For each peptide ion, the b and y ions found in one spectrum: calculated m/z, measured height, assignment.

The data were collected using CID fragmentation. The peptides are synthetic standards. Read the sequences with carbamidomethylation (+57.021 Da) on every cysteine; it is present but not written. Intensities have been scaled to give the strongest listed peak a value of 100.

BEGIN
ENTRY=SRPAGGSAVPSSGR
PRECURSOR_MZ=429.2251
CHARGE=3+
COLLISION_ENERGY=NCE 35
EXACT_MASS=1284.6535
160.090 1 [y3²⁺]
171.100 1 [b3²⁺]
175.119 1 [y1]
232.140 1 [y2]
244.140 1 [b2]
252.132 21 [y5²⁺]
301.666 2 [y6²⁺]
307.156 1 [b7²⁺]
319.172 1 [y3]
337.185 1 [y7²⁺]
341.193 1 [b3]
342.675 4 [b8²⁺]
380.701 1 [y8²⁺]
392.209 100 [b9²⁺]
406.204 1 [y4]
409.212 1 [y9²⁺]
437.723 1 [y10²⁺]
440.735 1 [b10²⁺]
469.252 1 [b5]
484.251 1 [b11²⁺]
503.257 51 [y5]
521.767 1 [y12²⁺]
526.273 1 [b6]
527.767 1 [b12²⁺]
556.278 1 [b13²⁺]
599.818 1 [y13²⁺]
602.326 1 [y6]
613.305 1 [b7]
673.363 1 [y7]
684.342 4 [b8]
760.395 1 [y8]
783.411 7 [b9]
END

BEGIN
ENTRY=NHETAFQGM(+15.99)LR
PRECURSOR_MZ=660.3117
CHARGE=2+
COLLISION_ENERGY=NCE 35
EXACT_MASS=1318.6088
252.109 58 [b2]
288.203 6 [y2]
381.152 43 [b3]
384.197 2 [y6²⁺]
435.238 6 [y3]
443.196 1 [b8²⁺]
470.239 3 [y8²⁺]
482.199 17 [b4]
492.260 37 [y4]
516.714 2 [b9²⁺]
534.761 3 [y9²⁺]
553.237 22 [b5]
603.290 55 [y10²⁺]
620.318 56 [y5]
700.305 22 [b6]
767.387 41 [y6]
828.363 21 [b7]
838.424 46 [y7]
885.385 5 [b8]
939.472 100 [y8]
1032.420 4 [b9]
1068.514 95 [y9]
1145.504 10 [b10]
END

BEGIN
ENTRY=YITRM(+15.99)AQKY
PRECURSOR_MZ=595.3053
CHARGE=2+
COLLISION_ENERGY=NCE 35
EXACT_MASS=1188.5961
182.081 9 [y1]
255.140 1 [y4²⁺]
277.155 12 [b2]
310.176 21 [y2]
341.173 1 [b5²⁺]
376.692 1 [b6²⁺]
378.202 2 [b3]
438.235 4 [y3]
440.721 4 [b7²⁺]
457.232 12 [y7²⁺]
504.768 68 [b8²⁺]
509.272 2 [y4]
513.774 44 [y8²⁺]
534.303 9 [b4]
656.307 2 [y5]
681.339 5 [b5]
752.376 19 [b6]
812.408 4 [y6]
880.435 100 [b7]
913.456 16 [y7]
1008.530 33 [b8]
1026.540 1 [y8]
END

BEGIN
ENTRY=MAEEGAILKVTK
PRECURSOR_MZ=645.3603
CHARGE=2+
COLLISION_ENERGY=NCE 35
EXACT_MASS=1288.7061
203.085 11 [b2]
248.160 17 [y2]
332.127 23 [b3]
347.229 19 [y3]
415.279 5 [y8²⁺]
461.170 19 [b4]
472.250 1 [b9²⁺]
475.324 32 [y4]
479.800 16 [y9²⁺]
518.192 3 [b5]
521.784 1 [b10²⁺]
544.322 49 [y10²⁺]
572.308 6 [b11²⁺]
579.840 42 [y11²⁺]
588.408 52 [y5]
589.229 27 [b6]
701.492 40 [y6]
702.313 35 [b7]
772.529 28 [y7]
815.397 18 [b8]
829.551 100 [y8]
943.492 8 [b9]
958.593 62 [y9]
1042.560 39 [b10]
1087.636 34 [y10]
1143.608 24 [b11]
1158.673 8 [y11]
END

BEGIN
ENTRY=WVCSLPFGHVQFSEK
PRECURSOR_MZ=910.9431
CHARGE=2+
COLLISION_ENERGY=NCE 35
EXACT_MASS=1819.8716
276.155 1 [y2]
286.155 1 [b2]
363.187 2 [y3]
446.186 4 [b3]
466.235 1 [y8²⁺]
510.256 3 [y4]
533.218 2 [b4]
588.296 3 [y10²⁺]
592.289 1 [b10²⁺]
638.314 3 [y5]
644.838 1 [y11²⁺]
646.302 6 [b5]
656.319 1 [b11²⁺]
688.354 1 [y12²⁺]
729.853 1 [b12²⁺]
737.383 3 [y6]
743.354 1 [b6]
768.369 28 [y13²⁺]
773.369 1 [b13²⁺]
817.903 2 [y14²⁺]
837.890 1 [b14²⁺]
874.442 4 [y7]
890.423 1 [b7]
931.463 6 [y8]
947.444 1 [b8]
1078.532 3 [y9]
1084.503 2 [b9]
1175.584 100 [y10]
1183.572 5 [b10]
1288.668 6 [y11]
1311.630 4 [b11]
1375.700 6 [y12]
1458.699 3 [b12]
1535.731 4 [y13]
1545.731 1 [b13]
1634.800 1 [y14]
1674.773 1 [b14]
END

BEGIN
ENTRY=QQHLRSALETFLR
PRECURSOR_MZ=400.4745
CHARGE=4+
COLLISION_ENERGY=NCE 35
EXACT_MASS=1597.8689
144.605 1 [y2²⁺]
175.119 9 [y1]
218.139 13 [y3²⁺]
254.137 3 [b4²⁺]
257.124 1 [b2]
268.663 35 [y4²⁺]
274.484 1 [b7³⁺]
288.203 43 [y2]
312.179 11 [b8³⁺]
332.188 1 [b5²⁺]
333.184 2 [y5²⁺]
355.193 100 [b9³⁺]
364.877 2 [y9³⁺]
375.704 1 [b6²⁺]
394.183 3 [b3]
402.572 2 [y10³⁺]
411.222 4 [b7²⁺]
425.245 1 [y7²⁺]
435.271 35 [y3]
437.898 9 [b11³⁺]
448.258 1 [y11³⁺]
467.764 11 [b8²⁺]
475.593 2 [b12³⁺]
507.267 1 [b4]
532.286 34 [b9²⁺]
536.319 33 [y4]
582.810 35 [b10²⁺]
603.354 6 [y10²⁺]
656.344 2 [b11²⁺]
663.369 1 [b5]
665.362 1 [y5]
750.401 1 [b6]
778.446 1 [y6]
END

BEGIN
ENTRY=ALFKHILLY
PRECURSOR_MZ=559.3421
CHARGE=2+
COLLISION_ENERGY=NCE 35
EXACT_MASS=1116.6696
182.081 4 [y1]
185.128 4 [b2]
295.165 19 [y2]
299.179 1 [b5²⁺]
332.197 1 [b3]
355.721 1 [b6²⁺]
393.747 1 [y6²⁺]
408.249 2 [y3]
412.263 20 [b7²⁺]
460.292 1 [b4]
467.281 16 [y7²⁺]
468.805 100 [b8²⁺]
521.333 1 [y4]
523.823 3 [y8²⁺]
597.351 1 [b5]
658.392 3 [y5]
710.435 12 [b6]
786.487 3 [y6]
823.519 38 [b7]
933.556 8 [y7]
936.603 6 [b8]
1046.640 1 [y8]
END

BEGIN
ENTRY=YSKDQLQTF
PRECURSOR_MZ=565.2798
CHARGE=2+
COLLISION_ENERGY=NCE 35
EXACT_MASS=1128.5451
166.086 12 [y1]
247.616 1 [b4²⁺]
251.103 11 [b2]
267.134 67 [y2]
368.187 2 [b6²⁺]
379.198 9 [b3]
395.193 17 [y3]
432.217 5 [b7²⁺]
482.740 100 [b8²⁺]
494.225 11 [b4]
508.277 11 [y4]
622.283 22 [b5]
636.335 9 [y5]
735.367 39 [b6]
751.362 8 [y6]
863.426 96 [b7]
879.457 30 [y7]
964.473 34 [b8]
966.489 6 [y8]
END